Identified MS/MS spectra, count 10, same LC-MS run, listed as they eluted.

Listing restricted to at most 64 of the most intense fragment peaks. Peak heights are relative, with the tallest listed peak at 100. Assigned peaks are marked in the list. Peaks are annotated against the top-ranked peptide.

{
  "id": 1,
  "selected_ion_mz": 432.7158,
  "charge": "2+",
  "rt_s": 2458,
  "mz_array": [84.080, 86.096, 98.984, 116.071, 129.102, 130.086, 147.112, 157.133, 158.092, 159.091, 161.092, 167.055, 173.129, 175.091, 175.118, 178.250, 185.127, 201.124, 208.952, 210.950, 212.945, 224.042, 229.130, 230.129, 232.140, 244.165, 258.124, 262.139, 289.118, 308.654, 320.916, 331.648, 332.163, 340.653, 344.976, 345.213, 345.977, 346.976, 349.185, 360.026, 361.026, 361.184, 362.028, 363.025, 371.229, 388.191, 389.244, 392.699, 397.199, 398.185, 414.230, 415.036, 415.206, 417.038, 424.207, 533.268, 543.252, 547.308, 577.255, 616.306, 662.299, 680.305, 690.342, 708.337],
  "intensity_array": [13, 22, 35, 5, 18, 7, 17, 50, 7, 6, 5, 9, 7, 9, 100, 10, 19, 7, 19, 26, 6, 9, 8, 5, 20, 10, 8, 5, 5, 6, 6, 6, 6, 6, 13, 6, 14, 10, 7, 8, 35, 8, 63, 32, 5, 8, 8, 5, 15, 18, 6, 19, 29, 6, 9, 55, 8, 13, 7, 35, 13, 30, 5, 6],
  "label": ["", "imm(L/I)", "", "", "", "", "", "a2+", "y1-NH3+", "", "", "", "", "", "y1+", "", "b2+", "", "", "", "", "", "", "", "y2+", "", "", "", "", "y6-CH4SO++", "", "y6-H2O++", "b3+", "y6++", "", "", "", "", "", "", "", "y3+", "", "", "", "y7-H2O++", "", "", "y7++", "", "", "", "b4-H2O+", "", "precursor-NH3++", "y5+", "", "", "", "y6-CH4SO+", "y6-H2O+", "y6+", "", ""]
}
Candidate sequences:
  ALM[Oxidation]TAEGR (0.99)
Explained intensity: 45%; Bond coverage: 6 of 7; Measured neutral mass: 863.417 Da

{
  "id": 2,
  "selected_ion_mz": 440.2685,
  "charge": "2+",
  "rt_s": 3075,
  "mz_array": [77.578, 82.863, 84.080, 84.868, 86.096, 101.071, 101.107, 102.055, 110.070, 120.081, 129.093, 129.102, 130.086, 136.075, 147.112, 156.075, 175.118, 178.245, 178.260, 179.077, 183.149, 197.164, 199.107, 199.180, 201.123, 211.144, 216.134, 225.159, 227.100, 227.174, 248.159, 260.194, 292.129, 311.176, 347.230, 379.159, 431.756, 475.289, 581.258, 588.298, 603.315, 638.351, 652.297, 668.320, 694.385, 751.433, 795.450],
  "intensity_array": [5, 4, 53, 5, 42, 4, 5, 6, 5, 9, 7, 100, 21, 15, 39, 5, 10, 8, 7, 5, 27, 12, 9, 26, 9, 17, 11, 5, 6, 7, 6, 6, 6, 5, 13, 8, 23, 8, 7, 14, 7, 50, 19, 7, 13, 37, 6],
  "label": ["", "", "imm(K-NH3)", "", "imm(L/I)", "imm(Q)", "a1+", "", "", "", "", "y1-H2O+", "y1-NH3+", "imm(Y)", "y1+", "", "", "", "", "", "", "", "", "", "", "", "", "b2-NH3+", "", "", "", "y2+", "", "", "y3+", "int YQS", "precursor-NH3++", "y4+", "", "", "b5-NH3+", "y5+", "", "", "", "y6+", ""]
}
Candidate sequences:
  KLYQSLK (0.99)
Explained intensity: 61%; Bond coverage: 6 of 6; Measured neutral mass: 878.522 Da

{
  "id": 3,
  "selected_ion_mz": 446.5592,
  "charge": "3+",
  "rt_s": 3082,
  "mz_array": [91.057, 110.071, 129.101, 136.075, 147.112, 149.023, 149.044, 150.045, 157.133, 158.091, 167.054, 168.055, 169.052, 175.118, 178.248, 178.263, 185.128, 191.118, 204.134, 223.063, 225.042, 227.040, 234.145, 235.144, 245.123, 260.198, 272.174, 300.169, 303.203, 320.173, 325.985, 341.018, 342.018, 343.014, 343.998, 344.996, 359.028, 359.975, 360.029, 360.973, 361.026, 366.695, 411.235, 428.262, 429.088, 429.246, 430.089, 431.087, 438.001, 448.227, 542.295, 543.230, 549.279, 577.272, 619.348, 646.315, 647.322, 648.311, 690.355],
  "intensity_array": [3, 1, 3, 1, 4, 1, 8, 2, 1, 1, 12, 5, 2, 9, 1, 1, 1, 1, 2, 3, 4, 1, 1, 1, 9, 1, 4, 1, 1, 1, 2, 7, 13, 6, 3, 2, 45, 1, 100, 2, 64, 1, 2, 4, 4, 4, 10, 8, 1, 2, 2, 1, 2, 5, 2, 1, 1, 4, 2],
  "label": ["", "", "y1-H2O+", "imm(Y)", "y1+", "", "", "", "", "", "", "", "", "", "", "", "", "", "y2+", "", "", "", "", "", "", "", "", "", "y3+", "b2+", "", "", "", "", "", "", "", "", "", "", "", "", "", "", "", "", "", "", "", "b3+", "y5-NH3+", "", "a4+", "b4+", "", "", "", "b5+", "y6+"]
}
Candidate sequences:
  RYQEAMQQVGK (0.90)
Explained intensity: 7%; Bond coverage: 7 of 10; Measured neutral mass: 1336.656 Da

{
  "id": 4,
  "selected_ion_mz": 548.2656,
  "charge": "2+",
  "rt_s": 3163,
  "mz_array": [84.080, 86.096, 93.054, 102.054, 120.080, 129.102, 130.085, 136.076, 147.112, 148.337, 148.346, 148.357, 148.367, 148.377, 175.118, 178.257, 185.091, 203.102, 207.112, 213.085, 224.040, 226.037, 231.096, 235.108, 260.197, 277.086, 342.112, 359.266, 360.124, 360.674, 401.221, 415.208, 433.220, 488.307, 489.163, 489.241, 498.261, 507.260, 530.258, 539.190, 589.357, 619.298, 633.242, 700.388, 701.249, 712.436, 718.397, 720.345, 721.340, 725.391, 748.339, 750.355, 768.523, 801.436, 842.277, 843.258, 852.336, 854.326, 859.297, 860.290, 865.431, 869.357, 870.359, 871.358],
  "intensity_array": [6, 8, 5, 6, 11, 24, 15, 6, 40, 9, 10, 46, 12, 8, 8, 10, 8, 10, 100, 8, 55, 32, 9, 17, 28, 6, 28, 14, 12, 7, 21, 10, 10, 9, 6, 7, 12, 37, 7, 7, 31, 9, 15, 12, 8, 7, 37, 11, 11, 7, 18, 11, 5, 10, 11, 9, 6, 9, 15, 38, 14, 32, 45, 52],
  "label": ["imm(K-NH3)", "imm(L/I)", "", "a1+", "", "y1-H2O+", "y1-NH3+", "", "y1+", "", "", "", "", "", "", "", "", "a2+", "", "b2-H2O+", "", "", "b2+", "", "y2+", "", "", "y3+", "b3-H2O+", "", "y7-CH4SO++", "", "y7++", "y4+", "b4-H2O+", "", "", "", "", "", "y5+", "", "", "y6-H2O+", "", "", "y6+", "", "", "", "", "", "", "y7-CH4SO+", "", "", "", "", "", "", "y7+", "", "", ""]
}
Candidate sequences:
  ETM[Oxidation]ETEVIK (0.99)
Explained intensity: 30%; Bond coverage: 7 of 8; Measured neutral mass: 1094.517 Da

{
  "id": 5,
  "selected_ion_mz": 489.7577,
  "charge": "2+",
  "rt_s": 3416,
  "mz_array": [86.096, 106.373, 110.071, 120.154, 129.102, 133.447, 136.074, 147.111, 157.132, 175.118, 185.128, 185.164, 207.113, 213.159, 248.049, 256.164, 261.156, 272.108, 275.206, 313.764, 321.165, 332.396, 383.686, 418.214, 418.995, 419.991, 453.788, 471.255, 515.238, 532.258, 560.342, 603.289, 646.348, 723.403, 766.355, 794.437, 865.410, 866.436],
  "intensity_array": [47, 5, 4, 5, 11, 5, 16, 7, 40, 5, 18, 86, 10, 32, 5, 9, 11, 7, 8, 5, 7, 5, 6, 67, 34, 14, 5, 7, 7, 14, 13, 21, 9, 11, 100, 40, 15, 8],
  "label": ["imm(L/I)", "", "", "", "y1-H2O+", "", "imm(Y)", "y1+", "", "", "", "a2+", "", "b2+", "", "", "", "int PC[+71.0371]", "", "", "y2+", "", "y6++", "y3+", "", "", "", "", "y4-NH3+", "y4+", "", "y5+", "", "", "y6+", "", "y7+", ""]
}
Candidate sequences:
  IVYANPC[+71.0371]K (0.90)
Measured neutral mass: 977.501 Da

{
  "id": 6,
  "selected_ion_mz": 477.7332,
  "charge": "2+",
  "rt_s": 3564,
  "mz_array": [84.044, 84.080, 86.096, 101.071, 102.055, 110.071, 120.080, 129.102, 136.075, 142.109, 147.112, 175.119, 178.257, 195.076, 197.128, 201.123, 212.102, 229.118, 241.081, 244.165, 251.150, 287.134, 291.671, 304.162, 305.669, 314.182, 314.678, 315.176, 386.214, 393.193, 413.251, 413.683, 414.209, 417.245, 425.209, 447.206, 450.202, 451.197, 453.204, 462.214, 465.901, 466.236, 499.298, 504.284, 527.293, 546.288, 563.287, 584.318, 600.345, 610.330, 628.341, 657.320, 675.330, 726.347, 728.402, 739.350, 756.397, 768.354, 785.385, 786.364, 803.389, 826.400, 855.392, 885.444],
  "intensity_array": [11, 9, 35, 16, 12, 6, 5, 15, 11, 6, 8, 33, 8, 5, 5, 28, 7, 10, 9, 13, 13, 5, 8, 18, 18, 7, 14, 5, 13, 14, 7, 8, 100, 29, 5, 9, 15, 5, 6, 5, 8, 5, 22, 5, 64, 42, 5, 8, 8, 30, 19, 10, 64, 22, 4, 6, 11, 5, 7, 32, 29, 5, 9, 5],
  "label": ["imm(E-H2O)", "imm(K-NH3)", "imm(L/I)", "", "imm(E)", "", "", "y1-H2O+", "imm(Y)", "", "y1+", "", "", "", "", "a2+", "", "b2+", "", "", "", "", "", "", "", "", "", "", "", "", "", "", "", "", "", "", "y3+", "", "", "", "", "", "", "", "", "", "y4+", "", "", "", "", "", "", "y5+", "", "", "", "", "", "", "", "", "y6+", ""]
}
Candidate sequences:
  VEYIC[+71.0371]EK (0.90)
Measured neutral mass: 953.452 Da

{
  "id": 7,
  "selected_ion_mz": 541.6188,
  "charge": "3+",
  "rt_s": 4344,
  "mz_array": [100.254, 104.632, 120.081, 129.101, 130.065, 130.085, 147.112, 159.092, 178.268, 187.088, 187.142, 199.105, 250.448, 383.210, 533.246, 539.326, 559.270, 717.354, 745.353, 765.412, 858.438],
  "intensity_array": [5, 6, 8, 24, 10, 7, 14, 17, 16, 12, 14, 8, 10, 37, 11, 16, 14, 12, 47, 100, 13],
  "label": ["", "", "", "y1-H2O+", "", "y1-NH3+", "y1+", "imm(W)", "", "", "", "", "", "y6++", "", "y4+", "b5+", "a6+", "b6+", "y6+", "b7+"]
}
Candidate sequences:
  KVDESWLPETYKK (0.90)
Explained intensity: 75%; Bond coverage: 5 of 12; Measured neutral mass: 1621.835 Da

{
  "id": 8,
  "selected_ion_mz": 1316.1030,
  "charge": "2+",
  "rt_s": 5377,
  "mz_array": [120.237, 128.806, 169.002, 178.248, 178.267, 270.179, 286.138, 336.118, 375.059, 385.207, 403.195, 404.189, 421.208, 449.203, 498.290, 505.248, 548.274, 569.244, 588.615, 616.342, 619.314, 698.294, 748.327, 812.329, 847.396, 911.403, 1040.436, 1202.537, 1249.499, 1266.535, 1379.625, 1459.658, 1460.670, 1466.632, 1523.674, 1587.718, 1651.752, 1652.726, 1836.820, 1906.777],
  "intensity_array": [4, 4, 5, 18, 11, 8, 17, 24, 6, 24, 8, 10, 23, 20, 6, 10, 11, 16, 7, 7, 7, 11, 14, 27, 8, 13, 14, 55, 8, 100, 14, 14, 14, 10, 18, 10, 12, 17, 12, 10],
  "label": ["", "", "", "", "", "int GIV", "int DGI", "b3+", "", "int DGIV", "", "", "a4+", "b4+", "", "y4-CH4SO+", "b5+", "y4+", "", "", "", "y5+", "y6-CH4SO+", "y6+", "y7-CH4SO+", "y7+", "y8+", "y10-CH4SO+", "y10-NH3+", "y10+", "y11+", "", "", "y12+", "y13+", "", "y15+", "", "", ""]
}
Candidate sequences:
  YDGIVLATM[+15.9949]GAGSLPEEVNETC[+71.0371]M[+15.9949]K (0.90)
Measured neutral mass: 2630.191 Da

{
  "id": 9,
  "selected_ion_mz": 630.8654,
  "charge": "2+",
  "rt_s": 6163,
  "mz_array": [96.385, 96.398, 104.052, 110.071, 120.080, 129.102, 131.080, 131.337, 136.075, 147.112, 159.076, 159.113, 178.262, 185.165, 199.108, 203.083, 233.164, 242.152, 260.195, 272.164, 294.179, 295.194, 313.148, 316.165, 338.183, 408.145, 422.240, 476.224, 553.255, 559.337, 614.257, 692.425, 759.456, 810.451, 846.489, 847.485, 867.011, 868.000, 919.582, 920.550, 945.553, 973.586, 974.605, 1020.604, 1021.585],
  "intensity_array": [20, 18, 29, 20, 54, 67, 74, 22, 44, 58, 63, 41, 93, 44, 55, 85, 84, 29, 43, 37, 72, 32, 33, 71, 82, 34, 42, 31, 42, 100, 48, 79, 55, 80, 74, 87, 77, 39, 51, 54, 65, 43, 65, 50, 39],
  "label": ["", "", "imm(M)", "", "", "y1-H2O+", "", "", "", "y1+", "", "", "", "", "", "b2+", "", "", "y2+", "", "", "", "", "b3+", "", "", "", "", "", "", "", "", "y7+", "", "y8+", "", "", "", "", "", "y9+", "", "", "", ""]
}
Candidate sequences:
  MAIVSSAIDLIK (0.99)
Explained intensity: 23%; Bond coverage: 6 of 11; Measured neutral mass: 1259.716 Da

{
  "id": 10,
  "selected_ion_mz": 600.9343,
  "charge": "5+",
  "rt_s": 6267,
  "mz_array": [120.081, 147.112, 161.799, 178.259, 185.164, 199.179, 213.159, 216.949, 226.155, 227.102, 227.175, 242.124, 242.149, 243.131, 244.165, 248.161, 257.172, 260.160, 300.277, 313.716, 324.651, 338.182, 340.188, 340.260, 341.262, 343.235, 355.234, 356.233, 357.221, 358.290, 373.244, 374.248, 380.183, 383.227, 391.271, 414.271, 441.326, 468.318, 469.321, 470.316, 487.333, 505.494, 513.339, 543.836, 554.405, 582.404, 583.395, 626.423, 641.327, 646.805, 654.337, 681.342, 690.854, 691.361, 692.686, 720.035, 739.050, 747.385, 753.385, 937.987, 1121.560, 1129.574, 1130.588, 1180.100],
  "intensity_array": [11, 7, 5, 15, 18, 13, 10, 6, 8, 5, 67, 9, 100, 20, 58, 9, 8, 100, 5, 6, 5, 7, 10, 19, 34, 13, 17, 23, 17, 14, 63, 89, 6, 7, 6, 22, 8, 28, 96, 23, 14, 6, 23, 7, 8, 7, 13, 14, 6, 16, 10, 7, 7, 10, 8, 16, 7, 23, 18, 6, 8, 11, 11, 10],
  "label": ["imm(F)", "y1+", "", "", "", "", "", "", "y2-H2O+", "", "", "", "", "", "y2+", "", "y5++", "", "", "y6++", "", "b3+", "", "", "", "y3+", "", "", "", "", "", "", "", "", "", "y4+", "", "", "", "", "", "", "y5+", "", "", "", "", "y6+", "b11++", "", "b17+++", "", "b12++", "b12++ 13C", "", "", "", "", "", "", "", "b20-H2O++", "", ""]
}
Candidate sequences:
  SLHDIVKPEDFVLNSEHLTTVLVAVPK (0.90)
Explained intensity: 17%; Bond coverage: 10 of 26; Measured neutral mass: 2999.635 Da

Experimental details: Cleaved with trypsin. Peptides were fragmented with HCD.